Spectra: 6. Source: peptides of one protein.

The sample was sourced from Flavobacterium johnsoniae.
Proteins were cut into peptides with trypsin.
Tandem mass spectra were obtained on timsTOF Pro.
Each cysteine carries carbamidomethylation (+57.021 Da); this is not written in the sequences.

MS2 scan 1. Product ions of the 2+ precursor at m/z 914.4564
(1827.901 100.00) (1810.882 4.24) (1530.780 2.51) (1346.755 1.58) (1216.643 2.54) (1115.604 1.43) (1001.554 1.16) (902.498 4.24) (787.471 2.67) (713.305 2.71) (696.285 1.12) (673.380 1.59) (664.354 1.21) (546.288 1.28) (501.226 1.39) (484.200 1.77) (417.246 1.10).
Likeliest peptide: [-17.0265]-QWWQTNVDIKELER
Assignment confidence: 99%
Peak labels: prec at 1827.901; y7 at 902.498; b5 at 713.305; y6 at 787.471; y10 at 1216.643; y12 at 1530.780; b3 at 484.200; y9 at 1115.604; y4 at 546.288; y11-NH3^2 at 664.354; y8 at 1001.554; b5-NH3 at 696.285; y3 at 417.246

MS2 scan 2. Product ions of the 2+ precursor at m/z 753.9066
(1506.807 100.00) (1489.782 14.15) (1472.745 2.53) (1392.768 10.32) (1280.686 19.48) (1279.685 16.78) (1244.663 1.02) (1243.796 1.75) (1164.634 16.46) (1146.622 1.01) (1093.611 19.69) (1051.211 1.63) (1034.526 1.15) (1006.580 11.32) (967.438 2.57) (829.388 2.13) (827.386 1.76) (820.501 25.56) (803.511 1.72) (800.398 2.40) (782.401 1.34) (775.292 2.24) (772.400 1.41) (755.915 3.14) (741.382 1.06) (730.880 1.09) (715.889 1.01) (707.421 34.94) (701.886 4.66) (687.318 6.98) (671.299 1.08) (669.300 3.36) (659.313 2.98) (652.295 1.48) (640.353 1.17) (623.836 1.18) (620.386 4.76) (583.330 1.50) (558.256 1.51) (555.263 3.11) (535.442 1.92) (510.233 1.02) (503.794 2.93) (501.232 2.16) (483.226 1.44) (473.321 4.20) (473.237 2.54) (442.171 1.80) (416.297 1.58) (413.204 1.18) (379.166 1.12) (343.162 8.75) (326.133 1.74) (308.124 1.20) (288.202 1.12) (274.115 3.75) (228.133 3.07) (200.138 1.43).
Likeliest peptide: NIDASWLSFGKLR
Assignment confidence: 99%
Peak labels: prec at 1506.807; y6 at 707.421; y7 at 820.501; y9 at 1093.611; y11 iso1 at 1280.686; y11 at 1279.685; y10 at 1164.634; y8 at 1006.580; y12 at 1392.768; b3 at 343.162; b6 at 687.318; y5 at 620.386; y4 at 473.321; b6-H2O at 669.300; b2 at 228.133; a6 at 659.313; y8^2 at 503.794; a5 at 473.237; b7 at 800.398; b5 at 501.232; b3-NH3 at 326.133; y3 at 416.297; b5-H2O at 483.226; a2 at 200.138; a7 at 772.400; y11^2 at 640.353; y2 at 288.202; y10-H2O at 1146.622

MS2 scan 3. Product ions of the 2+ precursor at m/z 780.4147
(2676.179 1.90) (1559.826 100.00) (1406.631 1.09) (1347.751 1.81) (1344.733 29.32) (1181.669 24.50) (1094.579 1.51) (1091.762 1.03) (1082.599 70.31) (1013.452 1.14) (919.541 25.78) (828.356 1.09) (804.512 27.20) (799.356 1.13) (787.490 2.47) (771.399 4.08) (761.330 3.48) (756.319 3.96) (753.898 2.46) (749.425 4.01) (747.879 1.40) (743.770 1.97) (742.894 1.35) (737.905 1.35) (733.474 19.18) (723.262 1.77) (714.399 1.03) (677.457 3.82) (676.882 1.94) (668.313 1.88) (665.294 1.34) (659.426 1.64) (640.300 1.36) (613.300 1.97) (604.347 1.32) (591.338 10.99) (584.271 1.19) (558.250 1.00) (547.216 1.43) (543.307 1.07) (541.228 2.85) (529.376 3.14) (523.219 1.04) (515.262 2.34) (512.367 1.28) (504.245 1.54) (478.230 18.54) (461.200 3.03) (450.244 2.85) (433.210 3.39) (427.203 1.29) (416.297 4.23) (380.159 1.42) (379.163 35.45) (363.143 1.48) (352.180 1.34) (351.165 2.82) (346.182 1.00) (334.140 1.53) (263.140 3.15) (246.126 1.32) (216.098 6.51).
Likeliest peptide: SQYVYDAGFIKLR
Assignment confidence: 99%
Peak labels: prec at 1559.826; y9 at 1082.599; b3 at 379.163; y11 at 1344.733; y7 at 804.512; y8 at 919.541; y10 at 1181.669; y6 at 733.474; b4 at 478.230; y10^2 at 591.338; b2 at 216.098; y3 at 416.297; b6 at 756.319; int. YV at 263.140; y4 at 529.376; b4-NH3 at 461.200; int. YVYD at 541.228; a3 at 351.165; y7-NH3 at 787.490; y5-NH3 at 659.426

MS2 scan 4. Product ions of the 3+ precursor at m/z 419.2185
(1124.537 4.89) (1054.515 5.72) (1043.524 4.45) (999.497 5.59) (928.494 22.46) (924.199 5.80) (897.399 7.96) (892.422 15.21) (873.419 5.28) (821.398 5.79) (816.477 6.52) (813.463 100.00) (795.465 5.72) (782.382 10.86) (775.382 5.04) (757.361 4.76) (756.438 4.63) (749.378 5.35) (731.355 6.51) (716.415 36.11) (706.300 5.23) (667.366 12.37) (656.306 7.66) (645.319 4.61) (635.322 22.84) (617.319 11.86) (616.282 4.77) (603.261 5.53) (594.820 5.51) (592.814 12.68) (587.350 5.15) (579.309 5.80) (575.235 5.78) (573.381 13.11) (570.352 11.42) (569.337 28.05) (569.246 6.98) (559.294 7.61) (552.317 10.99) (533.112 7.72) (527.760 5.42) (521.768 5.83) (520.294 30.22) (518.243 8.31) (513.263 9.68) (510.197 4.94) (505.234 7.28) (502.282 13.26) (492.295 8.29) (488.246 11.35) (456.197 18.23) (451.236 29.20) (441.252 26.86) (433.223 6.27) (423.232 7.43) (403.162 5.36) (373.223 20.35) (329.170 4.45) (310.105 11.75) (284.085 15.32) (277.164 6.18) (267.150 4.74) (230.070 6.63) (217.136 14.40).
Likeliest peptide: AAANDPFKFFK
Assignment confidence: 99%
Peak labels: y6 at 813.463; y5 at 716.415; int. PFKF at 520.294; y4 at 569.337; y3 at 441.252; y7 at 928.494; int. PFK at 373.223; y10^2 at 592.814; int. PFKFF at 667.366; y4-NH3 at 552.317; y8-NH3^2 at 513.263; y8^2 at 521.768

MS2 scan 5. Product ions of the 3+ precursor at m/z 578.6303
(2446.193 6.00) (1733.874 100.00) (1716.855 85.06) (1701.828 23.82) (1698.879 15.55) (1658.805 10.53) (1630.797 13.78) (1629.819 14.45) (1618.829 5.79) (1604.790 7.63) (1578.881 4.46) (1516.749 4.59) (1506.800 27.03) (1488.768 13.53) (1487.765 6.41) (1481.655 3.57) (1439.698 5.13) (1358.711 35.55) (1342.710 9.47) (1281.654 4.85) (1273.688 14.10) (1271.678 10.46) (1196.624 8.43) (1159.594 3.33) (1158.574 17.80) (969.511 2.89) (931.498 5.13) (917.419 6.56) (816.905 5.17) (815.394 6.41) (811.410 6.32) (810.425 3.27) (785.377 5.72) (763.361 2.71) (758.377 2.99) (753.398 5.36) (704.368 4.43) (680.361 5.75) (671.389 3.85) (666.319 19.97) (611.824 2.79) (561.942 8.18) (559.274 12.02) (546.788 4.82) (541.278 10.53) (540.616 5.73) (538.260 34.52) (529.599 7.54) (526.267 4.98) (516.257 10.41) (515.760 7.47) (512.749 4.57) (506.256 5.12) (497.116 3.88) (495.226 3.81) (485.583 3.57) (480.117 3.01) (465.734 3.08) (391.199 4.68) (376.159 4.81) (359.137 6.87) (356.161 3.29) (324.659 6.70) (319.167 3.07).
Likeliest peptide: NNFSLKLNHQFTDR
Assignment confidence: 99%
Peak labels: prec at 1733.874; y11 at 1358.711; y4 at 538.260; y5 at 666.319; y12-NH3 at 1488.768; y10 at 1271.678; b10 at 1196.624; y8^2 at 515.760; b3-NH3 at 359.137; y5-H2O^2 at 324.659; y7 at 917.419; y12-H2O at 1487.765; y13^3 at 540.616; y6-H2O at 785.377; y12^2 at 753.398; b8 at 931.498; b9-NH3^2 at 526.267; b3 at 376.159; y3 at 391.199; b6 at 704.368; y13^2 at 810.425

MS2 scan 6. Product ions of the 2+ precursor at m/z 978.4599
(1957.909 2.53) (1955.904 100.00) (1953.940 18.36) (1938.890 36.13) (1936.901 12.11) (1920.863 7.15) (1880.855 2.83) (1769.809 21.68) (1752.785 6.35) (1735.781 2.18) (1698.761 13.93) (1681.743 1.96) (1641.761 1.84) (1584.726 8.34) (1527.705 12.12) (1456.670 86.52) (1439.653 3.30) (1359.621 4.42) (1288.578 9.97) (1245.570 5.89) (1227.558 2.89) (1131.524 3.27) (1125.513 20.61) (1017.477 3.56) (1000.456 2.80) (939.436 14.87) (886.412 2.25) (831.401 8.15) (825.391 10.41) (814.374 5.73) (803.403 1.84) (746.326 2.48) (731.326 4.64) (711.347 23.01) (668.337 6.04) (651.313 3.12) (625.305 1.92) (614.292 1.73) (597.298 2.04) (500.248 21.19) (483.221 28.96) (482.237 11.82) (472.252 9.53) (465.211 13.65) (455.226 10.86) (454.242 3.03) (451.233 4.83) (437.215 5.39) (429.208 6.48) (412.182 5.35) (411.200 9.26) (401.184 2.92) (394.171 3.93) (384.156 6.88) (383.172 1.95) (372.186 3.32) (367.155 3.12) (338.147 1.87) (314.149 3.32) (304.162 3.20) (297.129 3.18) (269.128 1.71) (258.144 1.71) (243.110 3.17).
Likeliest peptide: SVANGAPAYWNNPYFER
Assignment confidence: 99%
Peak labels: prec at 1955.904; y11 at 1456.670; b6-NH3 at 483.221; y5 at 711.347; y15 at 1769.809; b6 at 500.248; y8 at 1125.513; y7 at 939.436; y14 at 1698.761; y12 at 1527.705; b6-H2O at 482.237; y6 at 825.391; y9 at 1288.578; a6 at 472.252; b5-H2O at 411.200; y13 at 1584.726; b9 at 831.401; b5 at 429.208; y15-NH3 at 1752.785; b8 at 668.337; b12 at 1245.570; b9-NH3 at 814.374; b5-NH3 at 412.182; y3 at 451.233; y10 at 1359.621; b10 at 1017.477; b4 at 372.186; int. ANGA at 314.149; y11-NH3 at 1439.653; b11 at 1131.524; y2 at 304.162; int. ANG at 243.110; b8-NH3 at 651.313; b12-H2O at 1227.558; b10-NH3 at 1000.456; int. PAYWNN at 746.326; b7 at 597.298; y14-NH3 at 1681.743; a9 at 803.403; y4 at 614.292; b3 at 258.144

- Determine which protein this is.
  SusC-like TonB-dependent receptor (Fjoh_0403, A5FMY7).

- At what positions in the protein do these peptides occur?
  AAANDPFKFFK (348-358), NNFSLKLNHQFTDR (399-412), QWWQTNVDIKELER (444-457), SVANGAPAYWNNPYFER (473-489), NIDASWLSFGKLR (683-695), SQYVYDAGFIKLR (997-1009).

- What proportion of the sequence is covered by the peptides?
  Covered residues: 82/1083 (8%).